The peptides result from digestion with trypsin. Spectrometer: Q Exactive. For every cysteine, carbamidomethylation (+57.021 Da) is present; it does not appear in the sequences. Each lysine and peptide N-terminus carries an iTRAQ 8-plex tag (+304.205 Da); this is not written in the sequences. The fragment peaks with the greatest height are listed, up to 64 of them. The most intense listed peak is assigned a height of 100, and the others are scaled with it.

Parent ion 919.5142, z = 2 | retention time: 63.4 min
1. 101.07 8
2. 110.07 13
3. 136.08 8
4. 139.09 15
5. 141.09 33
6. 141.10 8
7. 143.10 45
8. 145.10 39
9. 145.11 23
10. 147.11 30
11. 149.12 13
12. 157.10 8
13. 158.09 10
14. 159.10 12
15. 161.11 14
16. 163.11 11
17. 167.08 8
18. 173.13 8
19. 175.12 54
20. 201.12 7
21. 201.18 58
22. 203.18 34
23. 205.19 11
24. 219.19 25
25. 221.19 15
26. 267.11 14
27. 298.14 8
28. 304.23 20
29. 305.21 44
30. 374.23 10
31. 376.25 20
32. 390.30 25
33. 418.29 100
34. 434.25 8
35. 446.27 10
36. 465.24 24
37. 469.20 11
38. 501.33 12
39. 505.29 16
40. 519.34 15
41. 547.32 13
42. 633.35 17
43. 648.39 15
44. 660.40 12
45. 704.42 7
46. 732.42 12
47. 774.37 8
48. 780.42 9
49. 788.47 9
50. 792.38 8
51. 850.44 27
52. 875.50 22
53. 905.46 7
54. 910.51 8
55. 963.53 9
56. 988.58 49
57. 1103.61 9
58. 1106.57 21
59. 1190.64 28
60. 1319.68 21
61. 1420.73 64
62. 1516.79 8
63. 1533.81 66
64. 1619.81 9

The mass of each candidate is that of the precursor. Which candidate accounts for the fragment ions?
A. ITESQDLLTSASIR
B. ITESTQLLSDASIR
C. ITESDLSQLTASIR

(C)

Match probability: 0.99
Ion assignments: 175.12 is y1 | 446.27 is y4 | 547.32 is y5 | 660.40 is y6 | 788.47 is y7 | 875.50 is y8 | 988.58 is y9 | 1103.61 is y10 | 1190.64 is y11 | 1319.68 is y12 | 1420.73 is y13 | 418.29 is b1 | 519.34 is b2 | 648.39 is b3 | 850.44 is b5 | 963.53 is b6 | 158.09 is y1-NH3 | 501.33 is b2-H2O | 1533.81 is b12-NH3 | 390.30 is a1 | 910.51 is p-H2O++ | 173.13 is LS-CO internal | 201.12 is LS internal | 101.07 is Q immonium